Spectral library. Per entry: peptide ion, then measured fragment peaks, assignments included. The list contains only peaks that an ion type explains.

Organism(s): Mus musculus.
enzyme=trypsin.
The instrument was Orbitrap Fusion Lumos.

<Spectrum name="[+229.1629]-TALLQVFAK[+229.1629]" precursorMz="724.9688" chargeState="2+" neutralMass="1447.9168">
<mzs>120.081 230.171 303.224 331.219 374.261 376.277 402.256 447.314 487.345 515.340 577.352 594.383 628.424 693.451 756.483 821.509 855.552 934.593</mzs>
<intensities>87 100 8 17 7 53 34 25 10 44 19 24 32 13 33 11 12 11</intensities>
<ann>"F immonium" "cleaved tag" "a1" "b1" "a2" "y1" "b2" "y2" "a3" "b3" "y3-NH3" "y3" "b4" "y4" "b5" "y5" "b6" "y6"</ann>
</Spectrum>
Est. probability: 0.99